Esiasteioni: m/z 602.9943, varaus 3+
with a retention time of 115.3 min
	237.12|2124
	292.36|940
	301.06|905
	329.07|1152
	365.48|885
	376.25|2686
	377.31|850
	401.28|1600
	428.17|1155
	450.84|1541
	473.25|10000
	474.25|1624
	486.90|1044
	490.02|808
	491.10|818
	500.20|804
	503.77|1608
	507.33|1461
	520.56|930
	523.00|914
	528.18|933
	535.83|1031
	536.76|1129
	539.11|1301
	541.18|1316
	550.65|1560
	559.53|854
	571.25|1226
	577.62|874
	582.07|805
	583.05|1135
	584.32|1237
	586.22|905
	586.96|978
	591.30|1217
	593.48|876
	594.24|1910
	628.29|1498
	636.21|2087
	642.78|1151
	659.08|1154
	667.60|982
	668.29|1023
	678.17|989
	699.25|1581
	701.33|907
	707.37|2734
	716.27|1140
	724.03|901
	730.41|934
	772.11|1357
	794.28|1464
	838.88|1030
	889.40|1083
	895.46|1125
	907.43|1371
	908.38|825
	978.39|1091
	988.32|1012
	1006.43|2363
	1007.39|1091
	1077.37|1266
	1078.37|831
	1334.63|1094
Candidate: TYEEIASLVAEQPK[TMT6plex]
Confidence in the match: 99%
Mods: a TMT 6/10/11-plex tag on K14
Elemental formula: C78[13C]4H132N17[15N]O27
Intensity explained: 50%
Taxon: Homo sapiens
Precursor neutral mass: 1805.961 Da
Order not fixed by the main ion series: T1-Y2, A6-S7, E11-Q12
Labelled peaks: 473.25 [y2], 376.25 [y1], 1006.43 [b9], 237.12 [y2^2 or a2], 636.21 [b5], 474.25 [y2 iso1], 503.77 [b9^2], 401.28 [y5^2], 450.84 [y6^2], 794.28 [b7], 507.33 [y7^2], 907.43 [b8], 772.11 [y12^2], 539.11 [b10^2], 584.32 [y3-NH3], 642.78 [y10^2], 716.27 [b13^2], 1334.63 [b12], 1007.39 [b9 iso1], 889.40 [b8-H2O], 668.29 [b12^2], 730.41 [y4], 586.22 [y9^2], 377.31 [y1 iso1], 908.38 [b8 iso1]

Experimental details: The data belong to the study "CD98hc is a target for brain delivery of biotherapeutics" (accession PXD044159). Organism: Homo sapiens. Cleaved with trypsin. Instrument = Orbitrap Fusion; fragmentation = CID. Fragment m/z values are accurate only to about 0.5.